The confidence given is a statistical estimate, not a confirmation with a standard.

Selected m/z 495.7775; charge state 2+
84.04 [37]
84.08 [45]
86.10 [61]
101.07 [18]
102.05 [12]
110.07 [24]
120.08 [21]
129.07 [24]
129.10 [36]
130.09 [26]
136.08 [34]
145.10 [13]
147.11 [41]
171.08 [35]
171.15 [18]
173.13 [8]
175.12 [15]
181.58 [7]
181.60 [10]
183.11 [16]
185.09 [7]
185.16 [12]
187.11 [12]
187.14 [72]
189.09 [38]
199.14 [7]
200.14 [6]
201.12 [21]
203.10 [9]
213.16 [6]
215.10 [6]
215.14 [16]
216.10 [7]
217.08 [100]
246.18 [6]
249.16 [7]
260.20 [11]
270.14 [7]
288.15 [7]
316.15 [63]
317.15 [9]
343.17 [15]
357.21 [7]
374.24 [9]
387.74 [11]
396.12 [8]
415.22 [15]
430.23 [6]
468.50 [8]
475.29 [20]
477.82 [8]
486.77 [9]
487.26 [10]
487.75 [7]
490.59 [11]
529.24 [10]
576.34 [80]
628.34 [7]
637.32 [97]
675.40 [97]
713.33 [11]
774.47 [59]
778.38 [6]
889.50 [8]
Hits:
  TDVVTTNLK (confidence 99%)
Share of listed intensity explained: 60% | Bonds covered: 8 of 8 | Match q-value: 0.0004 | Stretches of unproven order: none
Peaks accounted for:
217.08  b2
675.40  y6
576.34  y5
316.15  b3
86.10  L/I immonium
774.47  y7
84.08  K-NH3 immonium
147.11  y1
189.09  a2
129.10  y1-H2O
130.09  y1-NH3
201.12  internal VT
475.29  y4
171.15  internal VV-CO
183.11  internal VT-H2O
415.22  b4
187.11  internal DV-CO
387.74  y7^2
260.20  y2
487.26  p-NH3^2
486.77  p-H2O^2
374.24  y3
203.10  internal TT
173.13  internal VT-CO
889.50  y8
185.09  internal TT-H2O
288.15  a3
357.21  y3-NH3
199.14  internal VV
216.10  internal TN
215.10  internal DV
430.23  internal TTNL

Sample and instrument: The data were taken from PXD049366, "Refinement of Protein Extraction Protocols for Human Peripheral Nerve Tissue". The sample material stems from Homo sapiens. Conditions of this sample: material: sural nerve tissue, fresh frozen; extract: RIPA buffer then 8 M urea, Bullet Blender; dose: 10000 µg tissue. Peptides were generated by digestion with trypsin. Tandem mass spectra were obtained on Orbitrap Eclipse by means of HCD fragmentation.